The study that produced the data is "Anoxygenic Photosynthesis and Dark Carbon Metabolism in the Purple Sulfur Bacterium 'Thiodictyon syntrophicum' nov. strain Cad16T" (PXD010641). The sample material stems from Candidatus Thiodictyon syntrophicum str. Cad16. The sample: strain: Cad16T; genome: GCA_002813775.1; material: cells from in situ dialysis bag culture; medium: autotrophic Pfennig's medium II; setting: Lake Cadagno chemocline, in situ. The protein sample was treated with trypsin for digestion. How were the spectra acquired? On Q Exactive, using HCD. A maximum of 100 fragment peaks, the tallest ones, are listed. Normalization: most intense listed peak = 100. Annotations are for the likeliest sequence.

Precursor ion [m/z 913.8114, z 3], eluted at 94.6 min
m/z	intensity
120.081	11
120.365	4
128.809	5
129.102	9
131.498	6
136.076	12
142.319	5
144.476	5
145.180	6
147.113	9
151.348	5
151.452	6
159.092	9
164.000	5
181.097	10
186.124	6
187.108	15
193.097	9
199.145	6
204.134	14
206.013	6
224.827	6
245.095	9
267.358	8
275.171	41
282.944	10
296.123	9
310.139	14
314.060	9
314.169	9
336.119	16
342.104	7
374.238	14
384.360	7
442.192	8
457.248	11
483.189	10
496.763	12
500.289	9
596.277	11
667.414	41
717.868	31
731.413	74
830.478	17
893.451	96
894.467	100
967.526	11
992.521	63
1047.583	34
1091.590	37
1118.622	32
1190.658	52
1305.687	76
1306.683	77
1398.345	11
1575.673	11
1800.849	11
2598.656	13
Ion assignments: {"147.113": "y1", "204.134": "y2", "275.171": "y3", "374.238": "y4", "731.413": "y7", "717.868": "y13^2+", "893.451": "b7", "992.521": "b8", "496.763": "b8^2+", "1091.590": "b9", "1190.658": "b10", "1305.687": "b11", "129.102": "y1-H2O", "186.124": "y2-H2O", "187.108": "y2-NH3", "667.414": "y7-CH4SO", "830.478": "y8-CH4SO", "199.145": "int VV", "245.095": "int PM[Oxidation]", "314.169": "int DVV", "442.192": "int PTEN", "457.248": "int PM[Oxidation]IV", "120.081": "immonium F", "136.076": "immonium Y", "1306.683": "b11 isotope"}
Ranked matches:
#1 DRFVFLDVVVDPTENVYPM[Oxidation]IVAGK (strong)
Modifications: oxidation on M19
Error: +4.9 ppm
Matched intensity: 64%
Backbone bonds with an ion: 10 of 23
Source protein: Acetolactate synthase (THSYN_25725, A0A2K8UH91)
Residues: 535-558
Taxon: Candidatus Thiodictyon
Measured neutral mass: 2738.412 Da
Stretches of unproven order: D1-D7, P12-Y17, P18-I20